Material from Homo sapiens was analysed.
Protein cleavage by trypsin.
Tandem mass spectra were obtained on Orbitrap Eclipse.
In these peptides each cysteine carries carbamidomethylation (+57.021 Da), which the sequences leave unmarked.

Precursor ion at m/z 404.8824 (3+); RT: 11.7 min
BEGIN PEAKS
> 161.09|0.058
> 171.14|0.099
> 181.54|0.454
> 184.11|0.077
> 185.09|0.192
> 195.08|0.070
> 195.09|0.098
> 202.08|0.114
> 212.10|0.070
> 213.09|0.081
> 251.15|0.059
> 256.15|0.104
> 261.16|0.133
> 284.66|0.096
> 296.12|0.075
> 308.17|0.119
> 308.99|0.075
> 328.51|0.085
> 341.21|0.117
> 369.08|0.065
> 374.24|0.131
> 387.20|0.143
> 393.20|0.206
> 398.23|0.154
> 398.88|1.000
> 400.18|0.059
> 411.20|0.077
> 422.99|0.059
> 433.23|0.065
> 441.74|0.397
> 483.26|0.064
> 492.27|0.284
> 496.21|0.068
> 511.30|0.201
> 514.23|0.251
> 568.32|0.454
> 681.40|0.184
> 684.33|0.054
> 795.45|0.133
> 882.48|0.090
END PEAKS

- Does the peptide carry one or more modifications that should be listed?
  No modifications to list.

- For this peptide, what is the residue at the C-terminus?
  Lysine (K)

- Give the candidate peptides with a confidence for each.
  QTTSNLGHLNK
Reliability: confident, 99%

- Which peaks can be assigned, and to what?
  int(GH): 195.09
int(SN): 202.08
b(2)-H2O: 212.10
b(2)-NH3: 213.09
int(HL): 251.15
y(4)^2+: 256.15
y(2): 261.16
y(5)^2+: 284.66
int(LGH): 308.17
y(9)^3+: 328.51
y(6)^2+: 341.21
y(3): 374.24
y(7)^2+: 398.23
p-H2O^3+: 398.88
b(4)-H2O: 400.18
b(8)-H2O^2+: 411.20
y(8)-NH3^2+: 433.23
y(8)^2+: 441.74
y(9)-H2O^2+: 483.26
y(9)^2+: 492.27
y(4): 511.30
b(5)-H2O: 514.23
y(5): 568.32
y(6): 681.40
b(7)-H2O: 684.33
y(7): 795.45
y(8): 882.48